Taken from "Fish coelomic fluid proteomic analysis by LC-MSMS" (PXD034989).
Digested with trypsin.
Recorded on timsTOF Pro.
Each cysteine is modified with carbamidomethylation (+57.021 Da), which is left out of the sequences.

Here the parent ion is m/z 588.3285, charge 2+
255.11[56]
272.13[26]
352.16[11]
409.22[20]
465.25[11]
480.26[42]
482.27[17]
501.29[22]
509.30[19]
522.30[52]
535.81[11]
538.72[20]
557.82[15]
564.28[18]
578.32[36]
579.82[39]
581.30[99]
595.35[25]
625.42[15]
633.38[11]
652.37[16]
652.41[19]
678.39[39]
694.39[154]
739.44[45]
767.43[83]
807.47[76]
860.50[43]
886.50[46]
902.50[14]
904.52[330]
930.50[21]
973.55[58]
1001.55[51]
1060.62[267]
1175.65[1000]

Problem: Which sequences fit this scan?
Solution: DRPLLTAYAR
ID confidence: 99%
Competing matches: none found

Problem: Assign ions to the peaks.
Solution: 409.22 [y(3)] | 480.26 [y(4)] | 581.30 [y(5)] | 694.39 [y(6)] | 807.47 [y(7)] | 904.52 [y(8)] | 1060.62 [y(9)] | 272.13 [b(2)] | 482.27 [b(4)] | 595.35 [b(5)] | 767.43 [b(7)] | 930.50 [b(8)] | 1001.55 [b(9)] | 564.28 [y(5)-17] | 886.50 [y(8)-18] | 522.30 [y(9)-17^2] | 255.11 [b(2)-17] | 352.16 [b(3)-17] | 465.25 [b(4)-17] | 578.32 [b(5)-17] | 678.39 [b(6)-18] | 739.44 [a(7)] | 902.50 [a(8)] | 973.55 [a(9)] | 579.82 [precursor-17^2] | 1175.65 [precursor]

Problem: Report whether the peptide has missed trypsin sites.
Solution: None were missed.

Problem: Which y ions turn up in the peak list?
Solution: y3, y4, y5, y6, y7, y8 and y9.